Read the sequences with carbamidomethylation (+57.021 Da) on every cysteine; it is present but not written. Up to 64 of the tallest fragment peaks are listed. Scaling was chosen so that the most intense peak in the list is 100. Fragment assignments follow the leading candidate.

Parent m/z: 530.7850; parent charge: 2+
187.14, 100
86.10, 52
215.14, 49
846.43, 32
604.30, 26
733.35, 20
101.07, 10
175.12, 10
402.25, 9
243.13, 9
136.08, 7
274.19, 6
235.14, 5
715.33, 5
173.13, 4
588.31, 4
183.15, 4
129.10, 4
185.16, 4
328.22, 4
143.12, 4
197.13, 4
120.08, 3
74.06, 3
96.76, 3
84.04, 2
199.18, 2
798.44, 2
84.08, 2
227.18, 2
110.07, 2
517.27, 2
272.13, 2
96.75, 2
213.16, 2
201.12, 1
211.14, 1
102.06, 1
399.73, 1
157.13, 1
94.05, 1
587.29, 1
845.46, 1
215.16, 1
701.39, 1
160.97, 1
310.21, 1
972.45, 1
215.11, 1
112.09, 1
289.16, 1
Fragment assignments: a(1) (74.06), immonium E-H2O (84.04), immonium L/I (86.10), immonium E (102.06), immonium R-NH3 (112.09), y(1) (175.12), a(2) (187.14), b(2)-H2O (197.13), internal LL-CO (199.18), b(2) (215.14), internal LL (227.18), internal LE (243.13), y(2)-NH3 (272.13), y(2) (289.16), b(3)-H2O (310.21), b(3) (328.22), y(3) (402.25), y(4) (517.27), y(5) (604.30), y(6)-H2O (715.33), y(6) (733.35), y(7) (846.43)
Best candidate: TLLESDLNR
How sure: high
Alternative assignments: none close
Elemental formula: C44H77N13O17 | Theoretical neutral mass: 1059.5560 Da | Cleavages seen: 7 of 8 | Protein: Tropomyosin (TRIADDRAFT_51860, B3RL32) | Protein positions: 54-62 | Observed mass: 1059.555 Da

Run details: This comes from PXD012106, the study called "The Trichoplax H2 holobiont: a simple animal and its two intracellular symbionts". Sample species: Trichoplax sp. H2. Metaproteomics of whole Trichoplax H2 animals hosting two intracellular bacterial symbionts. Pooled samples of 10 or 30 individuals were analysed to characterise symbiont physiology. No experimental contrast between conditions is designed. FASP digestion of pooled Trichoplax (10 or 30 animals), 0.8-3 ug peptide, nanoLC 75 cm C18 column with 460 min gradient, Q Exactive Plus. Conditions of this sample: material: whole animals. The digest was prepared with trypsin. Fragmentation = HCD.